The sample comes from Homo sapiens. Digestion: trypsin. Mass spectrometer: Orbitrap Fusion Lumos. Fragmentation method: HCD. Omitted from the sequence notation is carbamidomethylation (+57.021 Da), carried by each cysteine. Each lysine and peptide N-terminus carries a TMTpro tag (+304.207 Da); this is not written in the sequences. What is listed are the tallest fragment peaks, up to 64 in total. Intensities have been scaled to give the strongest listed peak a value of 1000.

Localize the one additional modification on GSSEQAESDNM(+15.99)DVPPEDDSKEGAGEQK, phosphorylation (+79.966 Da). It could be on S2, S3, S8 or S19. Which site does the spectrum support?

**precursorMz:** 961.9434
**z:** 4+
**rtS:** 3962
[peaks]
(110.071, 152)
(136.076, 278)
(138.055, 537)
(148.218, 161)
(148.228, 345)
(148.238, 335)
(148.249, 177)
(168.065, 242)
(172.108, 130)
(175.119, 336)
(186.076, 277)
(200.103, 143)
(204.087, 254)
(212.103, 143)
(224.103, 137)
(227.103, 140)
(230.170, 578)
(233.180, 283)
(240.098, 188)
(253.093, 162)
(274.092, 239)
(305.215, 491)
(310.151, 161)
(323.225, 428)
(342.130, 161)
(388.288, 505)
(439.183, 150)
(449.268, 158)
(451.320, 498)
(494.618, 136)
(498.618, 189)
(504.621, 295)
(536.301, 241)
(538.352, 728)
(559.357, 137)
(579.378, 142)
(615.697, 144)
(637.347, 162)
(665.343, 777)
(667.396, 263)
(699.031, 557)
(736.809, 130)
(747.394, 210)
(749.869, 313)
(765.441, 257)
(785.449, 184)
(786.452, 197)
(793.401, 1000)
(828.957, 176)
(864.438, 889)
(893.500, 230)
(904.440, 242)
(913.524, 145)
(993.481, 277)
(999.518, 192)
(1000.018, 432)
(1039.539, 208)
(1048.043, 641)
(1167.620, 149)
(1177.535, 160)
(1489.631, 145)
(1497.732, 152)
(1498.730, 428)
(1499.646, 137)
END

Modification at S8 explains b4 at 665.343, b5 at 793.401 and b6 at 864.438; modification at S3 does not. The fragment evidence, b4 at 665.343, b5 at 793.401 and b6 at 864.438, agrees with S8 but not with S2. The assignment to S8 agrees with y14^3+ at 699.031, y13^2+ at 999.518 and y14^2+ at 1048.043, while the assignment to S19 does not. The modification is on S8: GSSEQAES(+79.97)DNM(+15.99)DVPPEDDSKEGAGEQK.

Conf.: secure, 99%
Matched peaks: 451.320 is y1 | 579.378 is y2 | 765.441 is y4 | 893.500 is y6 | 828.957 is y10^2+ | 999.518 is y13^2+ | 1048.043 is y14^2+ | 699.031 is y14^3+ | 449.268 is b2 | 536.301 is b3 | 665.343 is b4 | 793.401 is b5 | 864.438 is b6 | 993.481 is b7 | 1039.539 is y14-17^2+ | 1177.535 is b9-98 | 637.347 is a4 | 342.130 is int(PED) | 439.183 is int(PPED) | 305.215 is intact tag | 1000.018 is y13^2+ 13C